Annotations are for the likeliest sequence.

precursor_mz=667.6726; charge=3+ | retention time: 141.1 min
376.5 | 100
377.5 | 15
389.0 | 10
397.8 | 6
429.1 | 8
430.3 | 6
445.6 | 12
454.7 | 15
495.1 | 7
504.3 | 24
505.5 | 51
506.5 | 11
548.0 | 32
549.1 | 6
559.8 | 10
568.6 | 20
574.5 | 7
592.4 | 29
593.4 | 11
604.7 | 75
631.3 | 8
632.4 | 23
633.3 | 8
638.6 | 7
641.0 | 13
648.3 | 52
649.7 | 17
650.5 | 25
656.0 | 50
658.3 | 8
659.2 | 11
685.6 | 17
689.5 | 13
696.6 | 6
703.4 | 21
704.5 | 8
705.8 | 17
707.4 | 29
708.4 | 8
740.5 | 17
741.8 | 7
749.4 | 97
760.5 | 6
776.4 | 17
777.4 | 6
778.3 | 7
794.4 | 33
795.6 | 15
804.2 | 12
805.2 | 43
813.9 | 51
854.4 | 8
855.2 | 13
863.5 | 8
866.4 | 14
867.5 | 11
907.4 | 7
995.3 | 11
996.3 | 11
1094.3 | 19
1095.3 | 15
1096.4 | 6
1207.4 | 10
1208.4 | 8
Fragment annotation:
376.5 → y1 +K(tmt)
505.5 → y2 +E
592.4 → y3 +S
707.4 → y4 +D
794.4 → y5 +S
397.8 → y5++
568.6 → y8++ +EVL
685.6 → y10++ +AY
863.5 → y14++
504.3 → b4
632.4 → b6 +GA
703.4 → b7 +A
866.4 → b8 +Y
548.0 → b10++ +EV
604.7 → b11++ +L
648.3 → b12++ +S
574.5 → y3-H2O
641.0 → y9-H2O++
696.6 → b13-H2O++
377.5 → y1 isotope
506.5 → y2 isotope
593.4 → y3 isotope
633.3 → b6 isotope
704.5 → b7 isotope
708.4 → y4 isotope
795.6 → y5 isotope
Peptide candidates:
  FQDLGAAYEVLSDSEK(tmt) [confident, 99%]
Formula: C86[13C]4H138N19[15N]O31
Calculated monoisotopic mass: 1999.9941 Da
Intensity explained: 51%
Backbone bonds with an ion: 11 of 15
Protein: DnaJ homolog subfamily B member 11 (Dnajb11, Q99KV1)
Protein positions: 67-82
Taxon: Mus musculus
Precursor neutral mass: 1999.996 Da
Order not fixed by the main ion series: F1-Q2, D3-L4, G5-A6, E9-V10

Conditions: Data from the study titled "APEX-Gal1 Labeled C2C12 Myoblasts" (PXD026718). This one is from Mus musculus. The study looks for cell-surface interaction partners of the glycan binding protein galectin-1 in mouse myoblasts, since these interactions influence myogenic differentiation. A proximity labeling (APEX) galectin-1 construct biotinylated nearby proteins, which were enriched on streptavidin and quantified by TMT-multiplexed LC-MS/MS. Lysate methanol-precipitated, dissolved in urea, reduced with TCEP, alkylated with iodoacetamide, biotinylated proteins enriched on streptavidin beads, trypsin digested, TMT labeled and pooled; EASY PepMap RSLC C18 nanoLC on Orbitrap Fusion Tribrid. The sample: strain: C2C12; material: myoblast cells; treatment: APEX-galectin-1 proximity labeling; extract: streptavidin enrichment of biotinylated proteins. Enzymatic digestion was performed using trypsin. Fragmentation was carried out by CID, with Orbitrap Fusion as the instrument. Fragments were measured at unit resolution, so match them within 0.5 m/z.